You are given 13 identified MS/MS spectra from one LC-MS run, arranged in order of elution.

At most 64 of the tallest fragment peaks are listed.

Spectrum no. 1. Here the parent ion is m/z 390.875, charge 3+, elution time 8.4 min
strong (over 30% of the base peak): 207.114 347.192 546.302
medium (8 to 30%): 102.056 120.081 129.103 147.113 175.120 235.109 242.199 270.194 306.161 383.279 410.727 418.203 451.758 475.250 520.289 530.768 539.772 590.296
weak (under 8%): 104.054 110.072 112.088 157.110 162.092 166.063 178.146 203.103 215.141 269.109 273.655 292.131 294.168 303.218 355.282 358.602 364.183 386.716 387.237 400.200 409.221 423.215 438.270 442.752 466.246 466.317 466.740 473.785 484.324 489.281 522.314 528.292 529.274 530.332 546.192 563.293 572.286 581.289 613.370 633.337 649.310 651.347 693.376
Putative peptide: RHEPEIYAR, highly likely, 90%
Fragment ions:
y1 +R	175.120
y3 +YA	409.221
y4 +I	522.314
y5 +E	651.347
b2 +RH	294.168
b3 +E	423.215
b5 +PE	649.310
y1-H2O	157.110
y5-H2O	633.337
b3-H2O²⁺	203.103
immonium E	102.056
immonium H	110.072
immonium R-NH3	112.088

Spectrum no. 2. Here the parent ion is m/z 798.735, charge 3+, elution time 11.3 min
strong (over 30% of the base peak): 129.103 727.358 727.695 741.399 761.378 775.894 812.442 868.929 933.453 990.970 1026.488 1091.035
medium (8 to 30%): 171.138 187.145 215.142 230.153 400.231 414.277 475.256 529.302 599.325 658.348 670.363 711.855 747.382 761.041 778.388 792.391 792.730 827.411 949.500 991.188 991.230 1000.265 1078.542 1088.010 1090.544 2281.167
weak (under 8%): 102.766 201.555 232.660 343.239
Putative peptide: LTKADEWGASEKEHAAAAQGPAR, almost certain, 99%
Fragment ions:
y4	400.231
y6 +AQ	599.325
y7 +A	670.363
y8 +A	741.399
y9 +A	812.442
y10 +H	949.500
y10²⁺	475.256
y11 +E	1078.542
y14²⁺ +SEK	711.855
y15²⁺ +A	747.382
y16²⁺ +G	775.894
y17²⁺ +W	868.929
y18²⁺ +E	933.453
y19²⁺ +D	990.970
y21²⁺ +KA	1090.544
y21³⁺	727.358
y22³⁺ +T	761.041
b2 +LT	215.142
b3 +K	343.239
b4 +A	414.277
b5 +D	529.302
b6 +E	658.348
b15²⁺	827.411
b20²⁺	1026.488
a2	187.145
p-H2O³⁺	792.730
internal TK	230.153
y21³⁺ isotope	727.695
y22³⁺ isotope	761.378

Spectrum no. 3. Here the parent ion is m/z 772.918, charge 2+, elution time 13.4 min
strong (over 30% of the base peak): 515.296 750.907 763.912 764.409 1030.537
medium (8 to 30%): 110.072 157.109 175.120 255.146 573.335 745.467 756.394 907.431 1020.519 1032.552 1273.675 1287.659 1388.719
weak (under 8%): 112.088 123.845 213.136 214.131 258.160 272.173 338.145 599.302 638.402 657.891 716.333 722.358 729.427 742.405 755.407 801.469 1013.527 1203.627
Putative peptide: RTPAVLYNDTAAPR, almost certain, 99%
Fragment ions:
y1 +R	175.120
y2 +P	272.173
y5 +TAA	515.296
y8 +YND	907.431
y9 +L	1020.519
y12 +PAV	1287.659
y13 +T	1388.719
b2 +RT	258.160
b6	638.402
b7 +Y	801.469
b9 +ND	1030.537
b12 +TAA	1273.675
y1-H2O	157.109
y2-NH3	255.146
p-H2O²⁺	763.912
p-NH3²⁺	764.409
immonium R-NH3	112.088

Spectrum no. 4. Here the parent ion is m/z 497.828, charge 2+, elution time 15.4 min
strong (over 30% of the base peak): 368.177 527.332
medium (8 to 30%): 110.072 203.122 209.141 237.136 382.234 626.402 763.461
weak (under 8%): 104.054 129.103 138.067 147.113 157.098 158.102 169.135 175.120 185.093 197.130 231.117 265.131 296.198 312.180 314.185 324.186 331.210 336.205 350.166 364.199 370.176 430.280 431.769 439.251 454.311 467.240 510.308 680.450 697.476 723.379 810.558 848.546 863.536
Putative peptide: SPLIRIPAK, highly likely, 90%
Fragment ions:
y1 +K	147.113
y6	697.476
y7 +L	810.558
y8²⁺ +P	454.311
b2 +SP	185.093
b6	680.450
b8 +PA	848.546
y1-H2O	129.103
a2	157.098
Likely co-fragmented peptide: MVHVPVVGR (2+, m/z 497.29): y1 175.120, b2 231.117, y3 331.210, b3 368.177, y4 430.280, y5 527.332, y6 626.402, y7 763.461

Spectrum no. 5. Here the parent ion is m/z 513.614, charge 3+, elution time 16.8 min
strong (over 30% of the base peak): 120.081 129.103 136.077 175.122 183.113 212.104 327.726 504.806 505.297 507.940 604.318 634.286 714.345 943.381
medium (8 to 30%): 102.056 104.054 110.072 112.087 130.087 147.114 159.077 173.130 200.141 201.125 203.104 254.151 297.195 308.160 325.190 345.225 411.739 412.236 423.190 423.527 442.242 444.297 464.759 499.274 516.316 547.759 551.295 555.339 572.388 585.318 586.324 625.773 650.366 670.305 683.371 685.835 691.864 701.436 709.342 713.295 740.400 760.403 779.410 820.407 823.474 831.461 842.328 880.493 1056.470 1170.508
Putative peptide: RGEVYTNFIQRR, highly likely, 90%
Fragment ions:
y1 +R	175.122
y11²⁺	691.864
b4	442.242
b7 +YTN	820.407
y4-NH3	555.339
p-NH3³⁺	507.940
immonium E	102.056
immonium R-NH3	112.087
immonium F	120.081
immonium Y	136.077

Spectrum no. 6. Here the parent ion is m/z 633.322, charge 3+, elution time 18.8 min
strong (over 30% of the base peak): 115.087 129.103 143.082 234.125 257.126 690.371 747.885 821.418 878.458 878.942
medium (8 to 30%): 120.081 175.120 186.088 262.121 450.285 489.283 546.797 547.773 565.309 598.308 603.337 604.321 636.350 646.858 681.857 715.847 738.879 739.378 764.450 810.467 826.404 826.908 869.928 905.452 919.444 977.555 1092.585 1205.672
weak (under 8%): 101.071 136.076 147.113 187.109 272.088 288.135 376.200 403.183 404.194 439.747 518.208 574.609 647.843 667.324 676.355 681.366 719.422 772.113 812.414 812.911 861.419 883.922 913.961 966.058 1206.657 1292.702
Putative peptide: AANFDSSLDVNKADFKR, almost certain, 99%
Fragment ions:
y1 +R	175.120
y3 +FK	450.285
y4 +D	565.309
y5 +A	636.350
y6 +K	764.450
y7²⁺ +N	439.747
y8 +V	977.555
y8²⁺	489.283
y9 +D	1092.585
y9²⁺	546.797
y10 +L	1205.672
y10²⁺	603.337
y11 +S	1292.702
y11²⁺	646.858
y12²⁺ +S	690.371
y13²⁺ +D	747.885
y14²⁺ +F	821.418
y16²⁺ +AN	913.961
b2 +AA	143.082
b3 +N	257.126
b4 +F	404.194
b13²⁺	667.324
y12-H2O²⁺	681.366
y12-NH3²⁺	681.857
y13-H2O²⁺	738.879
y13-NH3²⁺	739.378
y14-H2O²⁺	812.414
y14-NH3²⁺	812.911
y15-NH3²⁺	869.928
y16-NH3²⁺	905.452
a2	115.087
a4	376.200
internal AN	186.088
internal NF-CO	234.125
internal NF	262.121
internal DSSL	403.183
immonium F	120.081

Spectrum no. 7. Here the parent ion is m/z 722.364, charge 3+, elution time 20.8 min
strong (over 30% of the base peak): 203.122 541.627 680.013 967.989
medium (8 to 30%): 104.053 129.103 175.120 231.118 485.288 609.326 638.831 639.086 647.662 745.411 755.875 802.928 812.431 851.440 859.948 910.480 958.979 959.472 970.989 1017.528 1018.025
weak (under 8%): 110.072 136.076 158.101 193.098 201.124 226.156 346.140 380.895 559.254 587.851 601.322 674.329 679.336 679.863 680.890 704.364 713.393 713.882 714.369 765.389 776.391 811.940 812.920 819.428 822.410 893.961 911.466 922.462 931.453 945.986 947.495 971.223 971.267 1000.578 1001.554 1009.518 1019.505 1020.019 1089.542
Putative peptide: MVDTNDEWITTRTGIKER, almost certain, 99%
Fragment ions:
y1 +R	175.120
y10²⁺	587.851
y11²⁺ +W	680.890
y12²⁺ +E	745.411
y13²⁺ +D	802.928
y14²⁺ +N	859.948
y15²⁺ +T	910.480
y16²⁺ +D	967.989
y17²⁺ +V	1017.528
b2 +MV	231.118
b3 +D	346.140
b16²⁺	931.453
y14-NH3²⁺	851.440
y16-H2O²⁺	958.979
y16-NH3²⁺	959.472
b16-H2O²⁺	922.462
a2	203.122
immonium M	104.053
y17²⁺ isotope	1018.025

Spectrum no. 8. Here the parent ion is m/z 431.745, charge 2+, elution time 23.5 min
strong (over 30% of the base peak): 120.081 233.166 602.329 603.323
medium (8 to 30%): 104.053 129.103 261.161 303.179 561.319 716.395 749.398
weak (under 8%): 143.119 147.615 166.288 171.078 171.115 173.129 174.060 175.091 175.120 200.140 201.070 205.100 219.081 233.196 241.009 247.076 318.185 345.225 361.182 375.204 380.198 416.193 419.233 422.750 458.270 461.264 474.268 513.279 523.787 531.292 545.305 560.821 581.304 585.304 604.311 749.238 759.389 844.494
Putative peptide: LFGIEGRA, highly likely, 95%
Fragment ions:
y3 +GRA	303.179
y5 +IE	545.305
y6 +G	602.329
y7 +F	749.398
y7²⁺	375.204
b2 +LF	261.161
b3 +G	318.185
y6-NH3	585.304
a2	233.166
internal GI-CO	143.119
internal GI	171.115
internal FG	205.100
immonium F	120.081
Likely co-fragmented peptide: MDMAKIEEAVR (3+, m/z 431.55): y1 175.120, b2 247.076, y3 345.225, y4 474.268, y6 716.395, y7 844.494

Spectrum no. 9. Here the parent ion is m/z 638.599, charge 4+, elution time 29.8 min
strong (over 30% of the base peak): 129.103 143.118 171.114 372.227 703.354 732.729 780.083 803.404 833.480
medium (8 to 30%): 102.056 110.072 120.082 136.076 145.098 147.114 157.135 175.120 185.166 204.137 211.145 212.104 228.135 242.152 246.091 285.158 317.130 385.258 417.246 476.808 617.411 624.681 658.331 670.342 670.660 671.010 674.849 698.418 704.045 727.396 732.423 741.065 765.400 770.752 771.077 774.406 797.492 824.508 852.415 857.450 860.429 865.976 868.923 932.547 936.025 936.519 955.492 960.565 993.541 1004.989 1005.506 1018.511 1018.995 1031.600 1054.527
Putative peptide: AGLNPNNPPKTWSELVTDGKALTK, highly likely, 90%
Fragment ions:
y1 +K	147.114
y7	732.423
y8 +T	833.480
y8²⁺	417.246
y9 +V	932.547
y17²⁺	936.025
y20³⁺ +PNN	732.729
y21³⁺ +N	770.752
b3 +AGL	242.152
y1-H2O	129.103
immonium E	102.056
y17²⁺ isotope	936.519

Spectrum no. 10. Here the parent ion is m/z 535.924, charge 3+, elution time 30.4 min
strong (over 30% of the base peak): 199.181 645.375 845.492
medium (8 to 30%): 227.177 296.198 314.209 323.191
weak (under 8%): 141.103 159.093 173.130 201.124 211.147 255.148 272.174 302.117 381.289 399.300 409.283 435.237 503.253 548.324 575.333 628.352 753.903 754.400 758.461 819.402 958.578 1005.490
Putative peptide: IWDWWDENGKTR, highly likely, 90%
Fragment ions:
y5	575.333
y7 +DE	819.402
y8 +W	1005.490
a2	272.174
immonium W	159.093
Likely co-fragmented peptide: IISLPLYPR (2+, m/z 536.34): b2 227.177, b3 314.209, y3 435.237, y5 645.375, y6 758.461, y7 845.492, y8 958.578

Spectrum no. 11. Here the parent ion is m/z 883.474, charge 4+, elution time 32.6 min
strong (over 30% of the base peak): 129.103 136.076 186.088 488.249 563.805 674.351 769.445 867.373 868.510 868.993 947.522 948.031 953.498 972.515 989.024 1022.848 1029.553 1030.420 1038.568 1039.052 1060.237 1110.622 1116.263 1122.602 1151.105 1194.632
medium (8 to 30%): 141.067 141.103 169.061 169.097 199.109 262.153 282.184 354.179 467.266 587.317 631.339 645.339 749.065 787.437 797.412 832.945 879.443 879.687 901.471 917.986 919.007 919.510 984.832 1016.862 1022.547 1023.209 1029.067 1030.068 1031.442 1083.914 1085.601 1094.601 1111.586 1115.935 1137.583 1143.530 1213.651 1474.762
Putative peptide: ANPALLDRVM[Oxidation]VDYYGTPTPVKQLANLSVPESR, almost certain, 99%
Fragment ions:
y2 +SR	262.153
y4 +PE	488.249
y5 +V	587.317
y6 +S	674.351
y7 +L	787.437
y8 +N	901.471
y9 +A	972.515
y10 +L	1085.601
y11 +Q	1213.651
y14²⁺ +PVK	769.445
y17²⁺ +TPT	919.007
y18²⁺ +G	947.522
y19²⁺ +Y	1029.067
y30³⁺	1115.935
b2 +AN	186.088
b4 +PA	354.179
b5 +L	467.266
b13	1474.762
b2-NH3	169.061
b21-NH3²⁺	1151.105
internal PAL	282.184
immonium Y	136.076
y17²⁺ isotope	919.510
y18²⁺ isotope	948.031
y30³⁺ isotope	1116.263

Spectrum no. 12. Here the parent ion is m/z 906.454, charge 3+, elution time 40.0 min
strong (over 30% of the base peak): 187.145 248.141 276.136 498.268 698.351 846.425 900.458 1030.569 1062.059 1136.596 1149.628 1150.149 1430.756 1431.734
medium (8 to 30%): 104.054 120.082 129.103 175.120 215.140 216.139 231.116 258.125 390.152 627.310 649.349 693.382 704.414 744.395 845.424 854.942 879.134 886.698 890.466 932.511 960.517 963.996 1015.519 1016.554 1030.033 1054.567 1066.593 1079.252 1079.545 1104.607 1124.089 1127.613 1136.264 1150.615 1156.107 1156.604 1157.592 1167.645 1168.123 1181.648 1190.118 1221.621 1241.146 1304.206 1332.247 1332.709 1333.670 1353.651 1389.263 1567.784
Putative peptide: QFMSTPVIM[Oxidation]VHPNDTIADTIALMR, highly likely, 90%
Fragment ions:
y1 +R	175.120
y6	704.414
y8 +AD	890.466
y10 +TI	1104.607
y12 +ND	1333.670
y13 +P	1430.756
y14 +H	1567.784
y17²⁺ +IM[Oxidation]V	963.996
y19²⁺ +PV	1062.059
y21²⁺ +ST	1156.107
y22²⁺ +M	1221.621
b2 +QF	276.136
b2-H2O	258.125
b3-NH3	390.152
a2	248.141
p-H2O³⁺	900.458
internal PVIM[Oxidation]VH	693.382
immonium M	104.054
immonium F	120.082
y21²⁺ isotope	1156.604
Likely co-fragmented peptide: TLGDFQRLPLTSKEDLRLNYPFGLFAEPPER (4+, m/z 905.73): b2 215.140, y4 498.268, y5 627.310, y6 698.351, y7 845.424, y9 1015.519

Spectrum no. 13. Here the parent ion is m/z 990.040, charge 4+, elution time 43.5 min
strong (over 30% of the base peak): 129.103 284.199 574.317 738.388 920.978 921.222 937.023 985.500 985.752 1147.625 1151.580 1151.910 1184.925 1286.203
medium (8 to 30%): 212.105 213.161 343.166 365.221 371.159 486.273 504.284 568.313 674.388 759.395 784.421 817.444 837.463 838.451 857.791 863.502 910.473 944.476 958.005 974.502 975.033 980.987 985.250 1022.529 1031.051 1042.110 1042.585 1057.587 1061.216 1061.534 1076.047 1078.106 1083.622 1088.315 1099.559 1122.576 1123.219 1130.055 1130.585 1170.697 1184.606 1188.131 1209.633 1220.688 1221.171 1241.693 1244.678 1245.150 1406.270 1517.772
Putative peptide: SKLSTAVQELIAKQEVFPIATANPDGTPNVVPM[Oxidation]TFVK, highly likely, 90%
Fragment ions:
y6	738.388
y7 +V	837.463
y10 +PNV	1147.625
y10²⁺	574.317
y14	1517.772
y14²⁺	759.395
b10	1057.587
b11 +I	1170.697
b12 +A	1241.693
b16²⁺	863.502
b17²⁺ +F	937.023
b19²⁺ +PI	1042.110
b23²⁺	1220.688
y1-H2O	129.103
y6-CH4SO	674.388
y10-CH4SO	1083.622
y10-NH3	1130.585
y19-H2O²⁺	985.500
internal PDGT	371.159
internal PIATAN	568.313

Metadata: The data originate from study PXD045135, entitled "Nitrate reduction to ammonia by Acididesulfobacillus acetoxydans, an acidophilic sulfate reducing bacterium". In terms of species, the sample is from Acididesulfobacillus acetoxydans. Recorded for this sample: strain: DSM 29876; material: cells; medium: anoxic basal medium with glycerol and yeast extract; time: mid-exponential phase; treatment: sulfate as electron acceptor (20 mM sulfate). Digestion of the proteins employed trypsin. MS2 spectra: HCD, acquired on Orbitrap Exploris 480.